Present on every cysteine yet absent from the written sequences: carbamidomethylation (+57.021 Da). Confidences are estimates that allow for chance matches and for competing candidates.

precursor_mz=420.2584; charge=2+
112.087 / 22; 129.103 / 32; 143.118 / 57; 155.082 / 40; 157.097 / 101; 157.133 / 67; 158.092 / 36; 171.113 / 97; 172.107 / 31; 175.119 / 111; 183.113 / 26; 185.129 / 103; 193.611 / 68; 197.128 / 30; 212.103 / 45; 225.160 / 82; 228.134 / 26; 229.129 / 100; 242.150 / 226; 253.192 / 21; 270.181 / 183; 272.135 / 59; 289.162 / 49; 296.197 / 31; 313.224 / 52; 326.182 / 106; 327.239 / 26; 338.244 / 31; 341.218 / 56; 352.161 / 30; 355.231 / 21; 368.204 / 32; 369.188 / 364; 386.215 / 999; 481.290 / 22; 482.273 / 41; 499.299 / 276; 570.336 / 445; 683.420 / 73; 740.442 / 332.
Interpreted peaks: 175.119 is y1, 289.162 is y3, 386.215 is y4, 193.611 is y4++, 499.299 is y5, 570.336 is y6, 683.420 is y7, 740.442 is y8, 157.097 is b2, 270.181 is b3, 341.218 is b4, 158.092 is y1-NH3, 272.135 is y3-NH3, 368.204 is y4-H2O, 369.188 is y4-NH3, 482.273 is y5-NH3, 129.103 is a2, 313.224 is a4, 143.118 is internal GL-CO, 155.082 is internal PG, 157.133 is internal LA-CO, 171.113 is internal GL, 185.129 is internal LA, 212.103 is internal PGG, 242.150 is internal GLA, 355.231 is internal GLAL, 112.087 is Imm-R-NH3
Peptide call: VGLALPGGR (confidence 99%)
Modified residues: none | Formula: C37H66N12O10 | Calculated monoisotopic mass: 838.5025 Da | Precursor error: -0.3 ppm | Share of listed intensity explained: 88% | Measured neutral mass: 838.502 Da | Residues the ladder does not order: none

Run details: Conditions of this sample: run type: standard. The fragments were produced by HCD. The peptides are synthetic standards.